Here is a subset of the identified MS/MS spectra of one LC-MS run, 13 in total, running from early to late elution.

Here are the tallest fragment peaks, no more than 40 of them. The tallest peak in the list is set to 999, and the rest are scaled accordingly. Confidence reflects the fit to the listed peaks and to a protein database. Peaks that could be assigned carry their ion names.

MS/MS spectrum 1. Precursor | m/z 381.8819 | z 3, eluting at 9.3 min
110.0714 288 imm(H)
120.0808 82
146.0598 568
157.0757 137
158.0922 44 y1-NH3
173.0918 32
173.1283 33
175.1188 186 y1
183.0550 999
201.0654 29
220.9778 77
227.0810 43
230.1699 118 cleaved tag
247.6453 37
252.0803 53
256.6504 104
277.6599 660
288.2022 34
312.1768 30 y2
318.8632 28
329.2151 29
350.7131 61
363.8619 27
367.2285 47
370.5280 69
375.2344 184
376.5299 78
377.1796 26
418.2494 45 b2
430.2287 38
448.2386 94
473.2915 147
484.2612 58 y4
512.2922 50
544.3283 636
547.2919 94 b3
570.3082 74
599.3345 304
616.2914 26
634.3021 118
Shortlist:
- (+229.16)-STELTAHR (confidence 90%)
Cleavages seen: 5 of 7 | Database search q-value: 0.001

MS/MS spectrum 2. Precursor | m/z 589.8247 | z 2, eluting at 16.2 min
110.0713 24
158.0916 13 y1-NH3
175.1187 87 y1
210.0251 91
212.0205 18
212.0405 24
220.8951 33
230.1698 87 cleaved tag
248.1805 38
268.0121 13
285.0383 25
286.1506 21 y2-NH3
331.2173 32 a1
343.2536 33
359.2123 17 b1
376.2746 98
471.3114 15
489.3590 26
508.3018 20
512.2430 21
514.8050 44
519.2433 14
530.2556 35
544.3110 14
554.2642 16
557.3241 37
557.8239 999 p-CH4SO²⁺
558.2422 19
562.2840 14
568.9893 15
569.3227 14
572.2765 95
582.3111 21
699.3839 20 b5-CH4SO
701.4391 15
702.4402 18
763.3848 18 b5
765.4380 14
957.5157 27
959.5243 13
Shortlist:
- (+229.16)-EM(+15.99)ASVLQR (confidence 90%)
Cleavages seen: 3 of 7 | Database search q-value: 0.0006

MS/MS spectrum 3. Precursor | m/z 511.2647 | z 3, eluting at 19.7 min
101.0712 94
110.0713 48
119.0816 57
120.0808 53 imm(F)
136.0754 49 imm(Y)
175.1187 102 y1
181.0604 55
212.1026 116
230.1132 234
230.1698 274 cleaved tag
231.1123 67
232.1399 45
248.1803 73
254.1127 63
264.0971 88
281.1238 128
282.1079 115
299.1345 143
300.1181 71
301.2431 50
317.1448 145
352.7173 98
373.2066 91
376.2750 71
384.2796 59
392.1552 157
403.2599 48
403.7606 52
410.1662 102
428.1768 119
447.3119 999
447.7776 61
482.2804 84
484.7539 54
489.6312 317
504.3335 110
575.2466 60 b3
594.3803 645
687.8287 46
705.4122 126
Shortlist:
- (+229.16)-DDDDK(+229.16)FYR (confidence 90%)
Cleavages seen: 2 of 7 | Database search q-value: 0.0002 | Species: Oceanidesulfovibrio marinus

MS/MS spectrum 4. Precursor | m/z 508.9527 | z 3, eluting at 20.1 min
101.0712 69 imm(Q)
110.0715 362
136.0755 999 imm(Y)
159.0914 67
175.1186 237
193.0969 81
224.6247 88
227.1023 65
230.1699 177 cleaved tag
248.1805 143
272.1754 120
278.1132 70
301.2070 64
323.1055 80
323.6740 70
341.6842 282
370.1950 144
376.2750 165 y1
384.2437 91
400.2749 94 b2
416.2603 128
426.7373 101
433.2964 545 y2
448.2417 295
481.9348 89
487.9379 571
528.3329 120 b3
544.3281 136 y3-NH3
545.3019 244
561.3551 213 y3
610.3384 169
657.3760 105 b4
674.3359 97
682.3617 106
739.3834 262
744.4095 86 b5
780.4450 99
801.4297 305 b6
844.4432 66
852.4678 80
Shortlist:
- (+229.16)-GLQESGYQGK(+229.16) (confidence 99%)
Cleavages seen: 8 of 9 | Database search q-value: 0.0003 | Species: Oceanidesulfovibrio marinus
Probable second peptide in the scan: (+229.16)-AM(+15.99)PELGHEIQR, charge 3, m/z 509.27; its peaks: y1 175.1186, y3 416.2603, b2 448.2417, y4 545.3019, b4 674.3359, y5 682.3617, y6 739.3834, b6 844.4432, y7 852.4678

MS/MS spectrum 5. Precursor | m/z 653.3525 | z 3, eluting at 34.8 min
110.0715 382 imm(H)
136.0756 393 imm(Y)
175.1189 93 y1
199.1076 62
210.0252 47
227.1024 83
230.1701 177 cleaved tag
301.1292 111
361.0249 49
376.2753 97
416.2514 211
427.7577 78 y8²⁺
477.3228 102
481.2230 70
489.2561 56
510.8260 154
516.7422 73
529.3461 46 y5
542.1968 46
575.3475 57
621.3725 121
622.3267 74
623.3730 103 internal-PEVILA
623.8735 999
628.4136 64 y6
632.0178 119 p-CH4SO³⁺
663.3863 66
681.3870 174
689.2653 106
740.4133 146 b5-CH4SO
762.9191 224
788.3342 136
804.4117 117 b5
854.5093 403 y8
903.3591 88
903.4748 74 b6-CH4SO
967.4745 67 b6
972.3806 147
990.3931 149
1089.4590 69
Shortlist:
- (+229.16)-AQM(+15.99)LDYHPEVILAGR (confidence 90%)
Cleavages seen: 6 of 14 | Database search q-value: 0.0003 | Species: Oceanidesulfovibrio marinus

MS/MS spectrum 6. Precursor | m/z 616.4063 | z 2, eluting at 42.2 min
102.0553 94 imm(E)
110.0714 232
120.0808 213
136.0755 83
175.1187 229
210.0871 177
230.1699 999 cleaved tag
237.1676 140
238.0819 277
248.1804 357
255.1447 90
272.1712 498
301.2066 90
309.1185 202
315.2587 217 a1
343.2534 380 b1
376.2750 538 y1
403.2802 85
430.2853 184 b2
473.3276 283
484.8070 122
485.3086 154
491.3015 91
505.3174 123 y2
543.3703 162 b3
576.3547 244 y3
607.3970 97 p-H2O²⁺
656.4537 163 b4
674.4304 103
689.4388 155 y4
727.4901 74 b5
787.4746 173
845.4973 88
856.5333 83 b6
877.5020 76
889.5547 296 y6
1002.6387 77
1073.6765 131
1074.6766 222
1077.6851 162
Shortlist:
- (+229.16)-ISLLAEK(+229.16) (confidence 99%)
Cleavages seen: 6 of 6 | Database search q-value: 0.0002

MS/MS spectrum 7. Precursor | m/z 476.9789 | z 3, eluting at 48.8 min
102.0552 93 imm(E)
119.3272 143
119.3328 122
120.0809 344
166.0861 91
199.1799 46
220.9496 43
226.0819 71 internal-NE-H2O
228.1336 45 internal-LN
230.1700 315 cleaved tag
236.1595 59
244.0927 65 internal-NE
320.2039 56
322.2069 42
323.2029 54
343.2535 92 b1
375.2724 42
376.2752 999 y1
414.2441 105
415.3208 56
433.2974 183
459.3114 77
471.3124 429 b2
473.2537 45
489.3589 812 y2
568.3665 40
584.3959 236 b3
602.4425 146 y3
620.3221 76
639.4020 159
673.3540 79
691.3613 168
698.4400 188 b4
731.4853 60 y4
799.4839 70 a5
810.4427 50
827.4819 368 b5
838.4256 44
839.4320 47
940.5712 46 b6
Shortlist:
- (+229.16)-LQLNELIK(+229.16) (confidence 99%)
Cleavages seen: 7 of 7 | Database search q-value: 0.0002 | Species: Oceanidesulfovibrio marinus

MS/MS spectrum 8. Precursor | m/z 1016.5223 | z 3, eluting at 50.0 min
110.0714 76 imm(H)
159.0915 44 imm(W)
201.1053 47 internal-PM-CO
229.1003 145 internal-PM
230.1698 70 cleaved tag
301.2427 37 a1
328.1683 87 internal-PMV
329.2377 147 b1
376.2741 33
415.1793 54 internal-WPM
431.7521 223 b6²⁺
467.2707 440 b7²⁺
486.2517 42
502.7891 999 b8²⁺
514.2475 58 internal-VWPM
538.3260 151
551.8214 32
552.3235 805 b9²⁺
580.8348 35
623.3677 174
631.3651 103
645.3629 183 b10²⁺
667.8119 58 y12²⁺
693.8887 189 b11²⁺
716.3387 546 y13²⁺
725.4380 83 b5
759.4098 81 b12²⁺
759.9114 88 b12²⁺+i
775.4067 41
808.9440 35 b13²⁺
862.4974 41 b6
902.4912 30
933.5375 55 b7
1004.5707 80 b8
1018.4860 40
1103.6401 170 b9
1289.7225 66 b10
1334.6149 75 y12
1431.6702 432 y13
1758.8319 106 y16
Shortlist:
- (+229.16)-VPVAEHAAVWPMVPPGEVNTC(+57.02)MLSAR (confidence 90%)
Cleavages seen: 11 of 25 | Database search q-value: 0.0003 | Species: Oceanidesulfovibrio marinus

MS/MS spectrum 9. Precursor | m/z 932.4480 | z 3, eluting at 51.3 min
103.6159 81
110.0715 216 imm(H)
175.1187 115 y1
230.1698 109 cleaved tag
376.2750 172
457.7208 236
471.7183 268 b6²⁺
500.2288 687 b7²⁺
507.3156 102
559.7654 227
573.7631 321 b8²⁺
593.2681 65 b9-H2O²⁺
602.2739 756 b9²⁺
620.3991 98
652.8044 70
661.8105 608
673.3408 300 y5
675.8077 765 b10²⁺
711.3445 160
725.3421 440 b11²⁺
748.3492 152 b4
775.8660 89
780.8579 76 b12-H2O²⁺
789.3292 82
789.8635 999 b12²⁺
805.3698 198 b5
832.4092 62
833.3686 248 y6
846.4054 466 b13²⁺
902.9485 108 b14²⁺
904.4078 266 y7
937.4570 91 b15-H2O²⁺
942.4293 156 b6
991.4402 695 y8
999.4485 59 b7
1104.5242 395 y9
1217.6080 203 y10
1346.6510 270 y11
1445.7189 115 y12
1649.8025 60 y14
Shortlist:
- (+229.16)-C(+57.02)QTEGHGFGFVELLSAC(+57.02)PTNWR (confidence 99%)
Cleavages seen: 15 of 21 | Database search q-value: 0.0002 | Species: Oceanidesulfovibrio marinus

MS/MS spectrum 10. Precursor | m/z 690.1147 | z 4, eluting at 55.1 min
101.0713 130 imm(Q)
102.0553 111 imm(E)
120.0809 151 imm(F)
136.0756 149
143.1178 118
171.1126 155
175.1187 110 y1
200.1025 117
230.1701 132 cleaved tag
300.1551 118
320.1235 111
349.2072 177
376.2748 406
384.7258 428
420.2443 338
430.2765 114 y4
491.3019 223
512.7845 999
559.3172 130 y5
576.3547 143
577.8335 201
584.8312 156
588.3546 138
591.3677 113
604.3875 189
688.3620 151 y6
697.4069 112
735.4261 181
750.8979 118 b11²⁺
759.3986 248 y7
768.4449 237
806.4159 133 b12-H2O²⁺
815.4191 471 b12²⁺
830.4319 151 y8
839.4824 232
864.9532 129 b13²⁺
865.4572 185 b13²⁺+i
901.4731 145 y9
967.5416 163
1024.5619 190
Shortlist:
- (+229.16)-SLFTILDHENTEVQAAAEEALAR (confidence 90%)
Cleavages seen: 10 of 22 | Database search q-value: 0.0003 | Species: Oceanidesulfovibrio marinus

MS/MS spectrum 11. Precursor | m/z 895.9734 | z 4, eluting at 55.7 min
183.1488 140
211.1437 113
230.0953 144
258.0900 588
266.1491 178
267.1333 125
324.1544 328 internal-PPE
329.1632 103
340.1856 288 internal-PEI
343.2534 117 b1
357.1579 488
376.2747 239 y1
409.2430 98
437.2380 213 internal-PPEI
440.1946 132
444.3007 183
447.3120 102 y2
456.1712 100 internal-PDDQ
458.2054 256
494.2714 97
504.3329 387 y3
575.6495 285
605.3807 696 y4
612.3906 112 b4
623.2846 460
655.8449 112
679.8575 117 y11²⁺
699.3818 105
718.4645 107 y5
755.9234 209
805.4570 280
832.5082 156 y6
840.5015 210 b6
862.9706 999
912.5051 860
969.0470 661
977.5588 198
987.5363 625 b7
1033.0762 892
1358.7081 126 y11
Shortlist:
- (+229.16)-LPTALDM(+15.99)PPEIISEPIEMPDDQANITGAK(+229.16) (confidence 90%)
Cleavages seen: 11 of 28 | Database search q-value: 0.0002

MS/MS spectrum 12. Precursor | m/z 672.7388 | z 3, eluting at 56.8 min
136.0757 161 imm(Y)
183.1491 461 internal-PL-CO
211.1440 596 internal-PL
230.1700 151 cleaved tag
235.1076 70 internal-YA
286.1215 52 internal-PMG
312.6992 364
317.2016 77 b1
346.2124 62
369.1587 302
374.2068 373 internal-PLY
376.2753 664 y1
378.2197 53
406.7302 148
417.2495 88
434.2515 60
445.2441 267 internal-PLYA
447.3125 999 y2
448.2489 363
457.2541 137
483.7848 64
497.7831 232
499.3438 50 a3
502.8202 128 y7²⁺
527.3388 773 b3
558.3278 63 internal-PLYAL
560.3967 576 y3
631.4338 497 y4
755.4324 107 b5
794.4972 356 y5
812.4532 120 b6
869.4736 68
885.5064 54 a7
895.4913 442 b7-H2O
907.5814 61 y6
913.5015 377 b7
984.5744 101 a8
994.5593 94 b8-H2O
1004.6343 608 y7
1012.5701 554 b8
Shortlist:
- (+229.16)-SPLPMGTVPLYALAK(+229.16) (confidence 99%)
Cleavages seen: 12 of 14 | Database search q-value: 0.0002

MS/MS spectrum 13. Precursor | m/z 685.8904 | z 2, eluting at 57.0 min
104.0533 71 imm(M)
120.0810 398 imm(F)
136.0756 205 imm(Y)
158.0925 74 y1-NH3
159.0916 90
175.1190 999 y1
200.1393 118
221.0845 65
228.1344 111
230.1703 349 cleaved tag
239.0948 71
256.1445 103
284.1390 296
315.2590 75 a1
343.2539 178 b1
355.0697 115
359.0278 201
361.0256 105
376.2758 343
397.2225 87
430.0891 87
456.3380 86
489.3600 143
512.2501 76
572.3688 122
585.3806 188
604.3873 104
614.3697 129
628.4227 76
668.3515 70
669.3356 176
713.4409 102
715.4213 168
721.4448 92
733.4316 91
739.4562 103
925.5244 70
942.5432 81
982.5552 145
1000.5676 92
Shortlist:
- (+229.16)-LAVFEMLYR (confidence 90%)
Cleavages seen: 2 of 8 | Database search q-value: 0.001 | Species: Oceanidesulfovibrio marinus

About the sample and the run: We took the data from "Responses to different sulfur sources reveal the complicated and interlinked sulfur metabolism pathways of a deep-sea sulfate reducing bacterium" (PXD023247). Origin (species): Oceanidesulfovibrio marinus. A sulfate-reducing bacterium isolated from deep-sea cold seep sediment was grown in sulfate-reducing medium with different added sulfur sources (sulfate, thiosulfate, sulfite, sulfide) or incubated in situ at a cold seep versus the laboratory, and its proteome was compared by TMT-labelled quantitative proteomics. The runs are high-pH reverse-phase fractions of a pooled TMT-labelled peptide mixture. The sample: run type: fraction series; strain: CS1; material: cells. Digestion enzyme: trypsin. Fragment spectra were generated by HCD and measured on Q Exactive Plus.